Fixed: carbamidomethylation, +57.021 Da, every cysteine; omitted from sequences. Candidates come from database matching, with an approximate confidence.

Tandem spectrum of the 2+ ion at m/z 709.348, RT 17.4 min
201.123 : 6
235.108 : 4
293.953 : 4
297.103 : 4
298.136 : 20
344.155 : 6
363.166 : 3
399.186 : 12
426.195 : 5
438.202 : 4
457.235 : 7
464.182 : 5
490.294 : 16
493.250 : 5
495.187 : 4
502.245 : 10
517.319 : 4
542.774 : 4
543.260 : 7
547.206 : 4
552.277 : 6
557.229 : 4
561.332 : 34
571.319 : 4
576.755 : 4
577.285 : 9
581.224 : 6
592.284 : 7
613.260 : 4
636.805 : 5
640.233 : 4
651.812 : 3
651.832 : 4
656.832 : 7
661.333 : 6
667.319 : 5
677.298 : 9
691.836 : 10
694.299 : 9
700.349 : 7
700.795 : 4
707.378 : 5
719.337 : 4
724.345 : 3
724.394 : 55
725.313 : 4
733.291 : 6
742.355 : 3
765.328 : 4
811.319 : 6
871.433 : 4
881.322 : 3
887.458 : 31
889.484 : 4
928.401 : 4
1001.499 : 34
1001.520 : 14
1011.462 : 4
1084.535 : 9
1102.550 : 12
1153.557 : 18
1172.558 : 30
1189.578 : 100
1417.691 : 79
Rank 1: DISTNYYASQKK [high, 99%]
Modified residues: none
Molecular formula: C62H96N16O22
Theoretical neutral mass: 1416.6885 Da
Protein: Endoplasmin (HSP90B1, Q95M18)
Residues the ladder does not order: S9-K12
Fragment assignments: 490.294 [y4], 561.332 [y5], 724.394 [y6], 887.458 [y7], 1001.499 [y8], 1102.550 [y9], 1189.578 [y10], 651.832 [y11^2], 694.299 [b6], 928.401 [b8], 1084.535 [y9-18], 542.774 [y9-18^2], 543.260 [y9-17^2], 1172.558 [y10-17], 298.136 [b3-18], 399.186 [b4-18], 201.123 [a2], 700.349 [precursor-18^2], 1417.691 [precursor], 235.108 [int YA]

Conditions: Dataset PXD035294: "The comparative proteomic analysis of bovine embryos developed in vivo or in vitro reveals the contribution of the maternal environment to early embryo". Species: Bos taurus. Recorded for this sample: material: pool of 4 embryos; time: 8-12 cell stage. Proteins were subjected to digestion with trypsin. Recorded on timsTOF.